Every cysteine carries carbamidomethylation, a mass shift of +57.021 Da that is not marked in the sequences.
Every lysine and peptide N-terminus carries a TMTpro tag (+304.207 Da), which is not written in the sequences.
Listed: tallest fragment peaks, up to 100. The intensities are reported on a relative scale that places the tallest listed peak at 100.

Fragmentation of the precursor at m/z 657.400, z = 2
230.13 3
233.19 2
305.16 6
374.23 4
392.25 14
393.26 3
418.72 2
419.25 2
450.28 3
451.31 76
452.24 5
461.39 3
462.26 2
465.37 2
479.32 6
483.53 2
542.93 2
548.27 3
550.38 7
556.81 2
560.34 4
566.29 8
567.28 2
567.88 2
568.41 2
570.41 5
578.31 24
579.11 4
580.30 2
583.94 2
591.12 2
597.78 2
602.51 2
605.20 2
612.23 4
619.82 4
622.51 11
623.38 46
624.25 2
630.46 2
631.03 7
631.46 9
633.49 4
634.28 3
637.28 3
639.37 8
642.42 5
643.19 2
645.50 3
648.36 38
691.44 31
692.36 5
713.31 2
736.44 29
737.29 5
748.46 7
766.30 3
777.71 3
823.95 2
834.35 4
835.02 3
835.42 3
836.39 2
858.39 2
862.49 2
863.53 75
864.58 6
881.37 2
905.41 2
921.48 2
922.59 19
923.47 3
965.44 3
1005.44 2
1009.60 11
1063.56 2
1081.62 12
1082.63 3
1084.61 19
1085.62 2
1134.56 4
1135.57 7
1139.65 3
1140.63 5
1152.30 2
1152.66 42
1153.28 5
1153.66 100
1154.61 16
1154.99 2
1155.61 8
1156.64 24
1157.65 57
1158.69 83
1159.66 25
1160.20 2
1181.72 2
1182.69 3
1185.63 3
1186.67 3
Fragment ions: y2 at 566.29, y3 at 623.38, y4 at 736.44, y6 at 922.59, b1 at 392.25, b2 at 479.32, b3 at 578.31, b4 at 691.44, b5 at 748.46, b6 at 863.53, b3-H2O at 560.34, a3 at 550.38, y1 or a2 at 451.31, p-H2O++ at 648.36, b1 iso1 at 393.26, y2 iso1 at 567.28, b3 iso1 at 579.11, y3 iso1 at 624.25, b4 iso1 at 692.36, y4 iso1 at 737.29, b6 iso1 at 864.58, y6 iso1 at 923.47
Match: SSVLGDK 99%
Modified residues: only the fixed ones | Elemental formula: C45[13C]14H102N10[15N]4O18 | Monoisotopic mass: 1312.7848 Da | Matched intensity: 40% | Cleavages seen: 6 of 6 | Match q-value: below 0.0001 | Protein match: Oligopeptide ABC transporter, periplasmic oligopeptide-binding protein OppA (KY5_0067, A0A291Q0Q4) | Location: 316-322 | Neutral mass: 1312.785 Da

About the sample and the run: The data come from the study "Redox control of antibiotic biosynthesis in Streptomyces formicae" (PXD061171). In terms of species, the sample is from Streptomyces formicae. Cleaved with trypsin. Acquisition: CID on Orbitrap Eclipse. Fragment m/z values are accurate only to about 0.5.